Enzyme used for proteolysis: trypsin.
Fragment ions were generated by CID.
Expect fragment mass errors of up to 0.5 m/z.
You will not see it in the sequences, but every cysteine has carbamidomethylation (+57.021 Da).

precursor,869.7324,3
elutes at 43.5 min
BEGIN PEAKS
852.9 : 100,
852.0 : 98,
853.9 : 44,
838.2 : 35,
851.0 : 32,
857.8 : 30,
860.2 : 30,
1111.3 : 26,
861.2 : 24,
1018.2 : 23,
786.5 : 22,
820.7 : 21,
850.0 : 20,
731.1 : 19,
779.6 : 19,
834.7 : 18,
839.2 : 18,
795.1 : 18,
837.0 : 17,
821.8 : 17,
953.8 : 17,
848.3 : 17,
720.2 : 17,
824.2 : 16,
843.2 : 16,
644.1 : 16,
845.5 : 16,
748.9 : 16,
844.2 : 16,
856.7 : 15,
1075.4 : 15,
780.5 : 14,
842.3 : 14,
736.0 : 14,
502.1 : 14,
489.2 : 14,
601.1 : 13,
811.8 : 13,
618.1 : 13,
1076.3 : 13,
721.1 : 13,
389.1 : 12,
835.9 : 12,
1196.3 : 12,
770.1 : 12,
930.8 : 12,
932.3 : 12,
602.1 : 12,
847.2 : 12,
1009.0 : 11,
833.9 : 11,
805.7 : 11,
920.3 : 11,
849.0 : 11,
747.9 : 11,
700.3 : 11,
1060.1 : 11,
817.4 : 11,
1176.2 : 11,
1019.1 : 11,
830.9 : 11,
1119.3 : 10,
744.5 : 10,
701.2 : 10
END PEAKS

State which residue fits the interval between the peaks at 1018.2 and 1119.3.
Between the peaks lies a gap of 101.1, matching threonine (T), for which the residue mass is 101.0.

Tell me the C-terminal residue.
Lysine [K].

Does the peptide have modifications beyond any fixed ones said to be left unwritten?
No, none to report.

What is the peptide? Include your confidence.
EQEADQSNFRDPATSAELEVQDK
Reliability: very high, 99%

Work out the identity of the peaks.
860.2 y7
1018.2 y9
731.1 y6
779.6 y14(2+)
795.1 b14(2+)
953.8 y17(2+)
843.2 y7-NH3
644.1 y12(2+)
1075.4 y19(2+)
489.2 y4
618.1 y5
770.1 b7-H2O
1019.1 y9 M+1
1119.3 y10

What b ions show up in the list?
b14.

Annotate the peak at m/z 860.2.
The m/z 860.2 peak is y7, meaning the last 7 residues (ELEVQDK), charge 1+.